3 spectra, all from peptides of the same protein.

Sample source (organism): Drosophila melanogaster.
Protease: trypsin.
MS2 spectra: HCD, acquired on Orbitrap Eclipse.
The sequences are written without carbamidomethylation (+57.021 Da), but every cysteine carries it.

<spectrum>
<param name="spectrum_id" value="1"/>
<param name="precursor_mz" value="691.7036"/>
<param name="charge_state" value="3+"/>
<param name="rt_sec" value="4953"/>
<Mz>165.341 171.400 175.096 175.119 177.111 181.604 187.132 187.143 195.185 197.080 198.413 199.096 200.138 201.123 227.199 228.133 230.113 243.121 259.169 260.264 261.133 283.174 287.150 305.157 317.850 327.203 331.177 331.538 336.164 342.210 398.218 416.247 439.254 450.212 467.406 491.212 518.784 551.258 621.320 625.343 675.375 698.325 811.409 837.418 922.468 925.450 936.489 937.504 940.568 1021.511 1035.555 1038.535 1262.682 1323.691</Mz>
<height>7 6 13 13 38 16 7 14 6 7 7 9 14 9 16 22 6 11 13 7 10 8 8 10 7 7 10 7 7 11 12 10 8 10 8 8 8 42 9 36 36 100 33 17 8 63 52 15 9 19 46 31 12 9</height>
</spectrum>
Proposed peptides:
* FIHNLPDVVINIFTSGMR 99%
Ion assignments:
  175.119 y1
  450.212 y4
  551.258 y5
  698.325 y6
  811.409 y7
  925.450 y8
  1038.535 y9
  398.218 b3
  625.343 b5
  837.418 b7
  936.489 b8
  1035.555 b9
  1262.682 b11
  1021.511 y9-NH3
  200.138 NL-CO internal
  228.133 NL internal
  327.203 VIN internal

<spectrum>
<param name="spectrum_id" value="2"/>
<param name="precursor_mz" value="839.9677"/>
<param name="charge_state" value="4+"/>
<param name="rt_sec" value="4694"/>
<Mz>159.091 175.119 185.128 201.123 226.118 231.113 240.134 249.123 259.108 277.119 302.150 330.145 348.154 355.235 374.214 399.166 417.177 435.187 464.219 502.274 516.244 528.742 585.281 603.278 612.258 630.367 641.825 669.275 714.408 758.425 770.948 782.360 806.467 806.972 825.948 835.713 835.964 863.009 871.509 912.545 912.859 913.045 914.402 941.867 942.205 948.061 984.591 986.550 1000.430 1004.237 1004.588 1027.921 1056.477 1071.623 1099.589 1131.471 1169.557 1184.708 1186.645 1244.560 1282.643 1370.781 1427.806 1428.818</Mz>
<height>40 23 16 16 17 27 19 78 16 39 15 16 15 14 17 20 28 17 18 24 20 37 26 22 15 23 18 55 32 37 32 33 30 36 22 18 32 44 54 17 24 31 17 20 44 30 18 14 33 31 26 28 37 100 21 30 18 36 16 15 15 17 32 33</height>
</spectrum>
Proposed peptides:
* EFASVSPQKSCKLAVIALGWISIIQKQAQR 99%
Ion assignments:
  175.119 y1
  374.214 y3
  502.274 y4
  630.367 y5
  758.425 y6
  871.509 y7
  984.591 y8
  1071.623 y9
  1184.708 y10
  1370.781 y11
  1427.806 y12
  714.408 y12(2+)
  770.948 y13(2+)
  806.467 y14(2+)
  863.009 y15(2+)
  912.545 y16(2+)
  948.061 y17(2+)
  912.859 y24(3+)
  941.867 y25(3+)
  277.119 b2
  348.154 b3
  435.187 b4
  259.108 b2-H2O
  330.145 b3-H2O
  417.177 b4-H2O
  516.244 b5-H2O
  603.278 b6-H2O
  249.123 a2
  835.713 precursor-NH3(4+)
  185.128 LA internal
  201.123 IS internal
  226.118 PQ internal
  355.235 IIQ internal
  159.091 Imm-W
  806.972 y14(2+) M+1
  835.964 precursor-NH3(4+) M+1
  913.045 y16(2+) M+1
  942.205 y25(3+) M+1
  1428.818 y12 M+1

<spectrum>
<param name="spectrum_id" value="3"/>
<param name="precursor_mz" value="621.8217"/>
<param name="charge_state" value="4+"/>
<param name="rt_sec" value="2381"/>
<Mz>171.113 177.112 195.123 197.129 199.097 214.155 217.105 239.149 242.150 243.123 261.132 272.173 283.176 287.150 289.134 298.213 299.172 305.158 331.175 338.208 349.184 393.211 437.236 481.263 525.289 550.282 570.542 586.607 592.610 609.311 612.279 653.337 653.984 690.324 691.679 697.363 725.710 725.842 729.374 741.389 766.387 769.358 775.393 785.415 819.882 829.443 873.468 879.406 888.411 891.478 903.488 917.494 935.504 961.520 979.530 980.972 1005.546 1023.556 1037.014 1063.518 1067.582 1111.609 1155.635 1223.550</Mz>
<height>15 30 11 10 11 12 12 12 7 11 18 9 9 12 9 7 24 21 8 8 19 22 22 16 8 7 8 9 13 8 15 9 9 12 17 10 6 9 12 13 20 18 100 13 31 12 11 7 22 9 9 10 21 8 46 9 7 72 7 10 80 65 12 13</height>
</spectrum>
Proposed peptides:
* GIQILALHTSAGVCCKPQFMPR 99%
Ion assignments:
  272.173 y2
  550.282 y4
  775.393 y6
  903.488 y7
  1063.518 y8
  1223.550 y9
  612.279 y9(2+)
  690.324 y11(2+)
  725.842 y12(2+)
  769.358 y13(2+)
  819.882 y14(2+)
  888.411 y15(2+)
  592.610 y15(3+)
  653.984 y17(3+)
  1037.014 y18(2+)
  691.679 y18(3+)
  729.374 y19(3+)
  171.113 b2
  299.172 b3
  879.406 y15-H2O(2+)
  298.213 ILA internal

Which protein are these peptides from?
Lethal (3) 80Fj, isoform A (l(3)80Fj, Q7PLL6).